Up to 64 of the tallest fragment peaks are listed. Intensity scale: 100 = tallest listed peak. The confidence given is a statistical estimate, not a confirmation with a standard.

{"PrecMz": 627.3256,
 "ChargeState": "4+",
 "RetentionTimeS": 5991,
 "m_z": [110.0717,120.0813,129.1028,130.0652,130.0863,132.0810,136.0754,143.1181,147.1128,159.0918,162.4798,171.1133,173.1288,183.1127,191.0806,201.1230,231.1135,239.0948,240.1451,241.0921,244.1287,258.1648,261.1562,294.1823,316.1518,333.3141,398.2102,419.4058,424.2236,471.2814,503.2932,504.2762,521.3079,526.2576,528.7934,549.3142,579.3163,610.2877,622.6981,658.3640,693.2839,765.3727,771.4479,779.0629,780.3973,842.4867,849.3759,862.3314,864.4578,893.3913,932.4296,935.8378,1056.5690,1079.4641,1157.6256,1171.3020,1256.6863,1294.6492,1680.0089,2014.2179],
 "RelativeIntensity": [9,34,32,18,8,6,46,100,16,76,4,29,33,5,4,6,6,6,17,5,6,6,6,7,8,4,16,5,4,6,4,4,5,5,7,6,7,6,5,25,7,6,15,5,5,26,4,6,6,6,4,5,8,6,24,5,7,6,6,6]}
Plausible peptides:
- GLSIDKDGNYWVTDVALHQVFK via the M+1 peak [fairly confident]
PTMs: none
Calculated monoisotopic mass: 2504.2700 Da
Share of listed intensity explained: 74%
Taxon: Homo sapiens
Neutral mass: 2505.273 Da (M+1 peak)
Explained peaks:
147.1128  y1
294.1823  y2
521.3079  y4
261.1562  y4²⁺
658.3640  y5
771.4479  y6
842.4867  y7
471.2814  y8²⁺
1056.5690  y9
528.7934  y9²⁺
1157.6256  y10
579.3163  y10²⁺
1256.6863  y11
779.0629  y20³⁺
171.1133  b2
129.1028  y1-H2O
130.0863  y1-NH3
503.2932  y4-H2O
504.2762  y4-NH3
143.1181  a2
173.1288  int. LS-CO
183.1127  int. LS-H2O
201.1230  int. LS
244.1287  int. DK
316.1518  int. SID
110.0717  imm(H)
120.0813  imm(F)
136.0754  imm(Y)
159.0918  imm(W)

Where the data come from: Sample source (organism): Homo sapiens. CSF proteins reduced (DTT), alkylated (iodoacetamide), trypsin digested; nanoUPLC C18 HSS T3 column, 120 min gradient; Q Exactive DDA Top12; Progenesis label-free quantification, Mascot search. Conditions of this sample: material: cerebrospinal fluid; method: label-free nanoLC-MS/MS, Q Exactive DDA Top12. Dissociation method: HCD.